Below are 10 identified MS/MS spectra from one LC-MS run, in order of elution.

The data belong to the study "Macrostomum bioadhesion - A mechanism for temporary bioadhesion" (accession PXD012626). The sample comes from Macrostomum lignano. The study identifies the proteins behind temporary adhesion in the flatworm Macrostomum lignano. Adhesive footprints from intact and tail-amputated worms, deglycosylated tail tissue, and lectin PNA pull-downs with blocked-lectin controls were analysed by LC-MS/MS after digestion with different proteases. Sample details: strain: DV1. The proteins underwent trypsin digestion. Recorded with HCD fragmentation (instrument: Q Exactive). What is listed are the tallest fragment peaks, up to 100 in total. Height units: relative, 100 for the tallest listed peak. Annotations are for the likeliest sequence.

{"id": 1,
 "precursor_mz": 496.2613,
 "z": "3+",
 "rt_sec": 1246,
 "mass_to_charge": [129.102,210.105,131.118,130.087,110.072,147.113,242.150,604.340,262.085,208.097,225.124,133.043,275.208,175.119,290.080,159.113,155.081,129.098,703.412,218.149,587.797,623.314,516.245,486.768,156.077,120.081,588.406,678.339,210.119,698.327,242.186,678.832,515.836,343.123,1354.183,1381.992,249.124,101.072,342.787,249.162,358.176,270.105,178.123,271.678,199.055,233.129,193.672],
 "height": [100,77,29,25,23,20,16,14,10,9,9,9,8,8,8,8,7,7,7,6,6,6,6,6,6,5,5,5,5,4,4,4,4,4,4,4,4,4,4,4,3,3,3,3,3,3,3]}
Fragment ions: 101.072 (imm. Q) | 110.072 (imm. H) | 129.102 (y1-18) | 130.087 (y1-17) | 133.043 (imm. C(cam)) | 147.113 (y1) | 225.124 (b2-17) | 242.150 (b2) | 275.208 (y2) | 486.768 (y8^2) | 587.797 (y10^2) | 588.406 (y5) | 623.314 (y11^2) | 678.339 (y12-18^2) | 678.832 (y12-17^2)
Putative IDs: {"LQASDSC[+57.0215]HSLLKK": "99%"}
Mods: carbamidomethylation on C7 | Calculated monoisotopic mass: 1485.7610 Da | Matched intensity: 48% | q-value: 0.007 | Precursor neutral mass: 1485.762 Da

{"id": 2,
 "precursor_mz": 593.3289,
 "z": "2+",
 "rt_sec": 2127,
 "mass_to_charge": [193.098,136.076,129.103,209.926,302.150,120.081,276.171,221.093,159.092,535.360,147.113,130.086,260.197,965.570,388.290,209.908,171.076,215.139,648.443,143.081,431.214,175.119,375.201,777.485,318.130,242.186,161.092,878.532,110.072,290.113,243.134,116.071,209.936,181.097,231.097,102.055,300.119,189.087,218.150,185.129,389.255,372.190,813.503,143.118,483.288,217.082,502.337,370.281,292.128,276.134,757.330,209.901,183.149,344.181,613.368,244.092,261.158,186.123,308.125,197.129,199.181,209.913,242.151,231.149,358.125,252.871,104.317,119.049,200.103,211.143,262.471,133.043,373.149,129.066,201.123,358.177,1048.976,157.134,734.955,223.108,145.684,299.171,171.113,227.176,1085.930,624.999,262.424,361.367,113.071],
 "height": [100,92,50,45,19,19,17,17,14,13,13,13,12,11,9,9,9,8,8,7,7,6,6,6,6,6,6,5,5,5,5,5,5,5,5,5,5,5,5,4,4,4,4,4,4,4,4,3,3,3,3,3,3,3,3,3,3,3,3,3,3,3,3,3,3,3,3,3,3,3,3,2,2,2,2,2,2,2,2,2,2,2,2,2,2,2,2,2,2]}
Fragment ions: 102.055 (imm. E) | 120.081 (imm. F) | 129.103 (y1-18) | 130.086 (y1-17) | 136.076 (imm. Y) | 147.113 (y1) | 161.092 (internal ST-28) | 171.076 (internal ST-18) | 189.087 (internal ST) | 193.098 (a2) | 215.139 (internal EI-28) | 221.093 (b2) | 231.097 (internal TE) | 242.186 (y2-18) | 243.134 (internal EI) | 260.197 (y2) | 261.158 (internal IF) | 276.171 (internal FK) | 290.113 (b3-18) | 300.119 (internal STE-18) | 308.125 (b3) | 318.130 (internal STE) | 344.181 (internal TEI) | 370.281 (y3-18) | 388.290 (y3) | 389.255 (internal IFK) | 431.214 (internal STEI) | 483.288 (y8^2) | 502.337 (internal IFKL) | 535.360 (y4) | 648.443 (y5) | 777.485 (y6) | 878.532 (y7) | 965.570 (y8)
Putative IDs: {"GYSTEIFKLK": "99%"}
Mods: none | Calculated monoisotopic mass: 1184.6441 Da | Matched intensity: 66% | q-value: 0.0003 | Precursor neutral mass: 1184.643 Da

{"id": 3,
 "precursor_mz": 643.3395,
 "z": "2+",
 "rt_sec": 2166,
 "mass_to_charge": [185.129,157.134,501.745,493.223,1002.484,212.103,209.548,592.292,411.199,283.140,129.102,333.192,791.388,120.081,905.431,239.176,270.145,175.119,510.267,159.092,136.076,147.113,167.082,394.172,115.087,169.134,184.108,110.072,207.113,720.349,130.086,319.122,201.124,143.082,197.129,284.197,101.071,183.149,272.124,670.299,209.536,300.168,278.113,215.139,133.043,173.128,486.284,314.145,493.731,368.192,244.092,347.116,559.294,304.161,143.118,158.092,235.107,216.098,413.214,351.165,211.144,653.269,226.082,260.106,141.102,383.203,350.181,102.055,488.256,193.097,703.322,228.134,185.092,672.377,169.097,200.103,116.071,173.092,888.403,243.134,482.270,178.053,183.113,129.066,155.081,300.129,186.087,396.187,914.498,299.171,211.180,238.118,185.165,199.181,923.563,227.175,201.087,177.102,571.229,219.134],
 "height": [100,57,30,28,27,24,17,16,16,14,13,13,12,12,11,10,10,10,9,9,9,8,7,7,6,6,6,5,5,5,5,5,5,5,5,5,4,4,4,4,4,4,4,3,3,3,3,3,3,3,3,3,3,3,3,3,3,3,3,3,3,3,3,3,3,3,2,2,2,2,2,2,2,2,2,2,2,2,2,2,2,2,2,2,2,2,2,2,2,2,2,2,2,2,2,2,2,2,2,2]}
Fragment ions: 101.071 (imm. Q) | 129.102 (y1-18) | 130.086 (y1-17) | 133.043 (imm. C(cam)) | 147.113 (y1) | 157.134 (a2) | 158.092 (internal NA-28) | 159.092 (imm. W) | 169.134 (internal VP-28) | 184.108 (internal PN-28) | 185.129 (b2) | 186.087 (internal NA) | 197.129 (internal VP) | 200.103 (internal AQ) | 212.103 (internal PN) | 228.134 (internal QV) | 260.106 (internal VC[+57.0215]) | 283.140 (internal PNA) | 284.197 (b3) | 299.171 (internal AQV) | 314.145 (internal NAQ) | 319.122 (internal C[+57.0215]W-28) | 333.192 (y2) | 347.116 (internal C[+57.0215]W) | 411.199 (internal PNAQ) | 413.214 (internal NAQV) | 493.223 (y3) | 501.745 (y8^2) | 510.267 (internal PNAQV) | 592.292 (y4) | 670.299 (internal PNAQVC[+57.0215]) | 703.322 (y5-17) | 720.349 (y5) | 791.388 (y6) | 888.403 (y7-17) | 905.431 (y7) | 1002.484 (y8)
Putative IDs: {"IAVPNAQVC[+57.0215]WK": "99%"}
Mods: carbamidomethylation on C9 | Calculated monoisotopic mass: 1284.6649 Da | Matched intensity: 66% | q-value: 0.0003 | Precursor neutral mass: 1284.664 Da

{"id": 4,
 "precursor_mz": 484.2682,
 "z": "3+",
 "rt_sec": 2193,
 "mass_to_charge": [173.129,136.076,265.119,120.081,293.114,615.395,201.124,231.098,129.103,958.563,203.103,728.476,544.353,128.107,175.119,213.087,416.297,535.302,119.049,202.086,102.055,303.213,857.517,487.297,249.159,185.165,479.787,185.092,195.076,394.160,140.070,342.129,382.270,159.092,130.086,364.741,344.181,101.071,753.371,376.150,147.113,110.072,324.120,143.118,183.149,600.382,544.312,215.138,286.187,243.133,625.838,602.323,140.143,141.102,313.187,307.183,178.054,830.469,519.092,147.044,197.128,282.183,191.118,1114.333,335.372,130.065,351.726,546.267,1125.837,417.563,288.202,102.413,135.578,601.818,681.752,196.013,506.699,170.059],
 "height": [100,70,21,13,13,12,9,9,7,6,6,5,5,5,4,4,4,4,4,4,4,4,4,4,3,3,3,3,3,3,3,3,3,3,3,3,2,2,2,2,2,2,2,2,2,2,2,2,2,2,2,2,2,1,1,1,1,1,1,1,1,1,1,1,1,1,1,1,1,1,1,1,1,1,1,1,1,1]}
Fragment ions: 101.071 (imm. Q) | 102.055 (imm. E) | 129.103 (y1-18) | 130.086 (y1-17) | 136.076 (imm. Y) | 147.113 (y1) | 173.129 (a2) | 201.124 (b2) | 203.103 (internal ET-28) | 213.087 (internal ET-18) | 215.138 (internal EL-28) | 231.098 (internal ET) | 243.133 (internal EL) | 265.119 (internal YE-28) | 286.187 (y2-17) | 293.114 (internal YE) | 303.213 (y2) | 313.187 (internal LAQ) | 344.181 (internal TEL) | 364.741 (y6^2) | 376.150 (internal YET-18) | 394.160 (internal YET) | 416.297 (y3) | 417.563 (y10^3) | 479.787 (y8^2) | 535.302 (y9-18^2) | 544.312 (y9^2) | 544.353 (y4) | 615.395 (y5) | 625.838 (y10^2) | 728.476 (y6) | 857.517 (y7) | 958.563 (y8)
Putative IDs: {"SLYETELAQLRK": "99%"}
Mods: none | Calculated monoisotopic mass: 1449.7827 Da | Matched intensity: 76% | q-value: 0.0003 | Precursor neutral mass: 1449.783 Da

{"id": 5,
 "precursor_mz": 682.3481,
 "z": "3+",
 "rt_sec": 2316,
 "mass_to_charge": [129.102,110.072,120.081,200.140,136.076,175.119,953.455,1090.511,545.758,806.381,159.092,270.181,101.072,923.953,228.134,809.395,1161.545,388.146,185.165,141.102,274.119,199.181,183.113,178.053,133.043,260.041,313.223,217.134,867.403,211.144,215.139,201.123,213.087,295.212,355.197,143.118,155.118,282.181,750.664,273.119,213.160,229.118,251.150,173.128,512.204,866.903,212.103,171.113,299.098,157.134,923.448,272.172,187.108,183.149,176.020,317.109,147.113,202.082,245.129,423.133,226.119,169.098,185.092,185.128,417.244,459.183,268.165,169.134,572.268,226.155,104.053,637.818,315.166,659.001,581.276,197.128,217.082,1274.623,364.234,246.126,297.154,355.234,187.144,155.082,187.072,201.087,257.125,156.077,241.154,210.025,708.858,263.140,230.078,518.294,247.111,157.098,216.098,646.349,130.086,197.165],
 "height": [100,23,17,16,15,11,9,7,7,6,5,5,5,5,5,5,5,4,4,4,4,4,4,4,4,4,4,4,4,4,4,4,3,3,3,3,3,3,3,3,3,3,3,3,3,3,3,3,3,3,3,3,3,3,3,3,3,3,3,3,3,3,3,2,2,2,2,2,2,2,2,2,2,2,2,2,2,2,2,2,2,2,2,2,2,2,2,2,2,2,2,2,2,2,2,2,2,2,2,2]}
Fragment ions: 101.072 (imm. Q) | 110.072 (imm. H) | 120.081 (imm. F) | 133.043 (imm. C(cam)) | 175.119 (y1) | 183.113 (b2-17) | 200.140 (b2) | 257.125 (internal NAA) | 273.119 (internal SNA) | 295.212 (b3-18) | 299.098 (internal DSN-18) | 313.223 (b3) | 315.166 (b6^2) | 317.109 (internal DSN) | 388.146 (internal DSNA) | 417.244 (y3) | 518.294 (y4) | 545.758 (y8^2) | 572.268 (y9-18^2) | 581.276 (y9^2) | 637.818 (y10^2) | 646.349 (y5) | 708.858 (y12^2) | 806.381 (y6) | 809.395 (y14^2) | 866.903 (y15^2) | 867.403 (y15^2 isotope) | 923.448 (y16^2) | 923.953 (y16^2 isotope) | 953.455 (y7) | 1090.511 (y8) | 1161.545 (y9) | 1274.623 (y10)
Putative IDs: {"AKLDSNAALAHFC[+57.0215]QTLER": "99%"}
Mods: carbamidomethylation on C13 | Calculated monoisotopic mass: 2044.0160 Da | Matched intensity: 37% | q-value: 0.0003 | Precursor neutral mass: 2044.022 Da

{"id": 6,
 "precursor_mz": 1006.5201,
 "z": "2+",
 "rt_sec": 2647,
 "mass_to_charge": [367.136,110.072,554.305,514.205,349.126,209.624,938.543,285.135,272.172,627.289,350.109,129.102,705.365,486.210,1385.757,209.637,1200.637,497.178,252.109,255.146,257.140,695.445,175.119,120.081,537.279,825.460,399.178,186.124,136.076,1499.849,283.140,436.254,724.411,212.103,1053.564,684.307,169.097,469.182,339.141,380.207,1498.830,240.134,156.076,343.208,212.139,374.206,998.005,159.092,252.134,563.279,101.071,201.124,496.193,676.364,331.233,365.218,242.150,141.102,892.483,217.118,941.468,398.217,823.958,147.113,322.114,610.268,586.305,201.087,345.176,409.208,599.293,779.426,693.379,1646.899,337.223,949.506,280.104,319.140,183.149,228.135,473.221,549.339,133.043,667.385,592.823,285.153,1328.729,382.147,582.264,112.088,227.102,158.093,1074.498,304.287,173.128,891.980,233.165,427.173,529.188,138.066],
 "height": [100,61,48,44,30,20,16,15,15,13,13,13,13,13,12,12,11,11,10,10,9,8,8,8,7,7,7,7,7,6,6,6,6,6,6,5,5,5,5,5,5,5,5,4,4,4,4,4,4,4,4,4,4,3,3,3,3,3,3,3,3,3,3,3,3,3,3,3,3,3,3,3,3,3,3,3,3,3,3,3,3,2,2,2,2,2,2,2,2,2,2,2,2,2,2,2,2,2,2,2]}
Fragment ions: 110.072 (imm. H) | 112.088 (imm. R-17) | 120.081 (imm. F) | 141.102 (internal AP-28) | 158.093 (y1-17) | 169.097 (internal AP) | 175.119 (y1) | 186.124 (internal GK) | 212.103 (internal PN) | 252.109 (internal NH) | 255.146 (y2-17) | 257.140 (internal HF-28) | 272.172 (y2) | 283.140 (internal PNA) | 285.135 (internal HF) | 339.141 (a3) | 343.208 (y3) | 349.126 (b3-18) | 350.109 (b3-17) | 367.136 (b3) | 398.217 (internal HFL) | 399.178 (internal NHF) | 486.210 (a4) | 496.193 (b4-18) | 497.178 (b4-17) | 514.205 (b4) | 537.279 (y5-17) | 554.305 (y5) | 599.293 (a5) | 610.268 (b5-17) | 627.289 (b5) | 667.385 (y6) | 684.307 (b6) | 693.379 (y13^2) | 724.411 (y7) | 825.460 (y8) | 891.980 (y16^2) | 892.483 (y16^2 isotope) | 938.543 (y9) | 941.468 (b8-18) | 998.005 (prec-17^2) | 1053.564 (y10) | 1074.498 (b9) | 1200.637 (y11) | 1328.729 (y12) | 1385.757 (y13) | 1498.830 (y14)
Putative IDs: {"DNHFLGKFDLTGIPNAPR": "99%"}
Mods: none | Calculated monoisotopic mass: 2011.0276 Da | Matched intensity: 72% | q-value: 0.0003 | Precursor neutral mass: 2011.026 Da

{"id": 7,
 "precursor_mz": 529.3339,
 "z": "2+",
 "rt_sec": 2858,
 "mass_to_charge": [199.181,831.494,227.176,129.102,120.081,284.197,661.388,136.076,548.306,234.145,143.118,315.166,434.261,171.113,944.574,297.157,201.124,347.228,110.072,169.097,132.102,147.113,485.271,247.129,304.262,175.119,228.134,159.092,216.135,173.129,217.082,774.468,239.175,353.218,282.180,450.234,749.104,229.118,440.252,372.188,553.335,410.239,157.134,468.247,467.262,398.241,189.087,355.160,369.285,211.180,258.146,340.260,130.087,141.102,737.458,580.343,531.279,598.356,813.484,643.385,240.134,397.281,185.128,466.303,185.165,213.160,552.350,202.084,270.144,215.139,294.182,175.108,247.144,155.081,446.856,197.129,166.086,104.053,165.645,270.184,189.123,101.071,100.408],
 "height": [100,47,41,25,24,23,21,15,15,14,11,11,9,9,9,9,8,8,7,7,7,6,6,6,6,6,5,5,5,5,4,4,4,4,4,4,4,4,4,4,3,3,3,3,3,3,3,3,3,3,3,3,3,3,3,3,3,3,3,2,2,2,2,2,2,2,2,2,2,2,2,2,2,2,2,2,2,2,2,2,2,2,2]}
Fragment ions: 129.102 (y1-18) | 130.087 (y1-17) | 143.118 (internal LG-28) | 147.113 (y1) | 171.113 (internal LG) | 173.129 (internal SL-28) | 199.181 (a2) | 201.124 (internal SL) | 202.084 (internal NS) | 216.135 (y2-18) | 227.176 (b2) | 228.134 (internal LN) | 234.145 (y2) | 284.197 (b3) | 297.157 (internal LNS-18) | 315.166 (internal LNS) | 347.228 (y3) | 369.285 (a4) | 397.281 (b4) | 398.241 (internal GLLN) | 434.261 (y4) | 531.279 (y5-17) | 548.306 (y5) | 661.388 (y6) | 774.468 (y7) | 813.484 (y8-18) | 831.494 (y8) | 944.574 (y9)
Putative IDs: {"LLGLLNSLSK": "99%"}
Mods: none | Calculated monoisotopic mass: 1056.6543 Da | Matched intensity: 66% | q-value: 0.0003 | Precursor neutral mass: 1056.653 Da

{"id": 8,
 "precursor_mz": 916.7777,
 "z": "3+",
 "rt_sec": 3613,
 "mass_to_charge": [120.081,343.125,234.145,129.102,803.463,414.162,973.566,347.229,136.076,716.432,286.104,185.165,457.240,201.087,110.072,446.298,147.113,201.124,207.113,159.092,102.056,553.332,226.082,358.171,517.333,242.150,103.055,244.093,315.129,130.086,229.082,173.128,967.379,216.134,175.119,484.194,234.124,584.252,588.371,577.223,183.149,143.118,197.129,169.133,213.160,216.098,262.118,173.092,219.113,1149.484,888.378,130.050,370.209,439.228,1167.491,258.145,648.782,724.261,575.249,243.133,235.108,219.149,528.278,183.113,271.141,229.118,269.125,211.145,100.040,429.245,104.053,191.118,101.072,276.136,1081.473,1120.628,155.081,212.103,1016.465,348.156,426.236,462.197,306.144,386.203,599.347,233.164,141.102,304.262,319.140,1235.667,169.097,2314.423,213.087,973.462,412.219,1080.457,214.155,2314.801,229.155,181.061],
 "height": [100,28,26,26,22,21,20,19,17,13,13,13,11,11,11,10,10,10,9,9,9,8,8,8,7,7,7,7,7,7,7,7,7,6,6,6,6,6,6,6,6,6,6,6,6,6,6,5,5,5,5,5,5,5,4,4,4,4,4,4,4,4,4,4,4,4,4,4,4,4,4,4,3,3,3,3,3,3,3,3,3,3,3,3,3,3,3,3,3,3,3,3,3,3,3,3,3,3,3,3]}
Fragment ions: 100.040 (b1) | 102.056 (imm. E) | 104.053 (imm. M) | 120.081 (imm. F) | 129.102 (y1-18) | 130.086 (y1-17) | 136.076 (imm. Y) | 147.113 (y1) | 173.128 (internal LS-28) | 183.113 (internal LS-18) | 185.165 (internal VI-28) | 191.118 (internal FA-28) | 201.087 (a2) | 201.124 (internal LS) | 207.113 (internal AY-28) | 213.160 (internal VI) | 216.098 (internal SGA) | 216.134 (y2-18) | 219.113 (internal FA) | 226.082 (internal EN-18) | 229.082 (b2) | 229.118 (internal DL) | 234.124 (internal NF-28) | 234.145 (y2) | 235.108 (internal AY) | 242.150 (internal AAV) | 244.093 (internal EN) | 258.145 (internal GLS) | 262.118 (internal NF) | 271.141 (internal GAAA) | 276.136 (internal M[+15.9949]K) | 286.104 (b3) | 306.144 (internal SFA) | 315.129 (a4) | 319.140 (internal NFG) | 343.125 (b4) | 347.229 (y3) | 348.156 (internal FAE) | 414.162 (b5) | 446.298 (y4) | 462.197 (internal FAEN) | 484.194 (b9^2) | 517.333 (y5) | 575.249 (b11-18^2) | 577.223 (b6) | 584.252 (b11^2) | 588.371 (y6) | 648.782 (b12-18^2) | 716.432 (y8) | 724.261 (b7) | 803.463 (y9) | 888.378 (b16^2) | 967.379 (b9) | 973.566 (y11) | 1016.465 (b10-64) | 1080.457 (b10) | 1120.628 (y12) | 1149.484 (b11-18) | 1167.491 (b11)
Putative IDs: {"[+42.0106]-GEGGAYM[+15.9949]KDLSFAENFGLSGAAAVISK": "99%"}
Mods: acetylation on the N-terminus and oxidation on M7 | Calculated monoisotopic mass: 2747.3112 Da | Matched intensity: 76% | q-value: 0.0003 | From protein: ADP/ATP translocase (BOX15_Mlig015634g1, A0A267FYQ0) | Protein's organism: Macrostomum lignano | Precursor neutral mass: 2747.311 Da

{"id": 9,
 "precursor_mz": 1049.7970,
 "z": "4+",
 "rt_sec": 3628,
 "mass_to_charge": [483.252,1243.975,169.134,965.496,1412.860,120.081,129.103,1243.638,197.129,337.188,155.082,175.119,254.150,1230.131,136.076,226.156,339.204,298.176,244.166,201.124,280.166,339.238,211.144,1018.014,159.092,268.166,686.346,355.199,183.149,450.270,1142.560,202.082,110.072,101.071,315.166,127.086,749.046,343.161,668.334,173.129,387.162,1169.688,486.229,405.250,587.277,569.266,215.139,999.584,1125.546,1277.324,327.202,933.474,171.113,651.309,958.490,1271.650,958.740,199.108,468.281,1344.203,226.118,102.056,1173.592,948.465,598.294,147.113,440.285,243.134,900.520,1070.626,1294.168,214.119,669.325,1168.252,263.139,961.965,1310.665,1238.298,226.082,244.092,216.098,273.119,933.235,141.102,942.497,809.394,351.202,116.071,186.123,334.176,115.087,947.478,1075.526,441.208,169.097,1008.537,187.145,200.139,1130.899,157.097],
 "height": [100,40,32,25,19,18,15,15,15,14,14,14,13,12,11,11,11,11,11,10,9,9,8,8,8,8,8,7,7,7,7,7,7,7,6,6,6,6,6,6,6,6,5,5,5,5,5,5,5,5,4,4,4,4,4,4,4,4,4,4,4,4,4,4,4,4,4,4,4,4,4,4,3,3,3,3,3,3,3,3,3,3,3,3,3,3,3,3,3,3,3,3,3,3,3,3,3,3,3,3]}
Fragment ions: 101.071 (imm. Q) | 102.056 (imm. E) | 110.072 (imm. H) | 120.081 (imm. F) | 136.076 (imm. Y) | 171.113 (b2) | 175.119 (y1) | 254.150 (internal GPV) | 268.166 (b3) | 280.166 (internal PVT-18) | 298.176 (internal PVT) | 327.202 (internal LVN) | 339.204 (internal PLQ) | 339.238 (internal KPL) | 355.199 (internal GPVT) | 440.285 (a5) | 450.270 (b5-18) | 468.281 (b5) | 483.252 (y7^2) | 598.294 (y4) | 948.465 (y7-17) | 965.496 (y7) | 1018.014 (y17^2) | 1075.526 (y18^2) | 1130.899 (y28^3) | 1173.592 (y29^3) | 1230.131 (y21^2) | 1243.638 (y31^3) | 1243.975 (y31^3 isotope) | 1277.324 (y32^3) | 1294.168 (y22^2)
Putative IDs: {"IGPVTPLQFYQEHVKPLVDLGAQVC[+57.0215]LVNDPRNPYYR": "90%"}
Mods: carbamidomethylation on C25 | Calculated monoisotopic mass: 4195.1677 Da | Matched intensity: 48% | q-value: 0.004 | Precursor neutral mass: 4195.159 Da

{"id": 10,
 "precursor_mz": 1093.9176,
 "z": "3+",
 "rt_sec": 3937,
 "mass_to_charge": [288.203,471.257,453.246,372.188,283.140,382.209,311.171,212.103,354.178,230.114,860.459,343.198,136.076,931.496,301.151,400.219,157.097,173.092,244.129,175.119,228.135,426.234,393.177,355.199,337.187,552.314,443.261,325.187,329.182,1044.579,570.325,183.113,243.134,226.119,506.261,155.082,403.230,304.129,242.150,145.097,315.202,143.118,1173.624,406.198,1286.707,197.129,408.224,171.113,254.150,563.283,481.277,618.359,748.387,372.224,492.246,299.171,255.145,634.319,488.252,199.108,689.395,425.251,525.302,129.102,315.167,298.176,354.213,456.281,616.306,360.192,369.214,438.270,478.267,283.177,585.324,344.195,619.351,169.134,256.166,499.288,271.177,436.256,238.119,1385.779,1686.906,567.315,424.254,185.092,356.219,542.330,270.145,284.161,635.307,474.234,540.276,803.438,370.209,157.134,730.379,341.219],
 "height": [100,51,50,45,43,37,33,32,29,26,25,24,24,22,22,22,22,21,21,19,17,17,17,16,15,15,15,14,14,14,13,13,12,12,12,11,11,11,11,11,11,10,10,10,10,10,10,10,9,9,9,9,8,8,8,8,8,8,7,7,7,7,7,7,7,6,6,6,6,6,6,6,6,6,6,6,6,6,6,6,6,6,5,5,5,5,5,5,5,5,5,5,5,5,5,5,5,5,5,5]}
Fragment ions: 129.102 (a2) | 136.076 (imm. Y) | 143.118 (internal AV-28) | 145.097 (internal AT-28) | 155.082 (internal AT-18) | 157.097 (b2) | 171.113 (internal AV) | 173.092 (internal AT) | 175.119 (y1) | 212.103 (internal GAT-18) | 228.135 (b3) | 230.114 (internal GAT) | 242.150 (internal AAV) | 243.134 (internal LE) | 244.129 (internal KD) | 256.166 (internal AAI) | 271.177 (y2-17) | 288.203 (y2) | 301.151 (internal GATA) | 311.171 (b4-18) | 315.167 (internal ATAA) | 329.182 (b4) | 343.198 (internal TAAV) | 356.219 (internal ILE) | 372.224 (a5) | 382.209 (b5-18) | 393.177 (internal YSAA) | 400.219 (b5) | 403.230 (y3) | 406.198 (internal LEY) | 443.261 (a6) | 453.246 (b6-18) | 471.257 (b6) | 542.330 (a7) | 552.314 (b7-18) | 570.325 (b7) | 618.359 (y5) | 689.395 (y6) | 803.438 (y7) | 860.459 (y8) | 931.496 (y9) | 1044.579 (y10) | 1173.624 (y11) | 1286.707 (y12) | 1385.779 (y13) | 1686.906 (y16)
Putative IDs: {"VGATAAVYSAAILEYLTAEVLELAGNASKDLR": "99%"}
Mods: none | Calculated monoisotopic mass: 3278.7398 Da | Matched intensity: 62% | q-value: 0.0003 | Precursor neutral mass: 3278.731 Da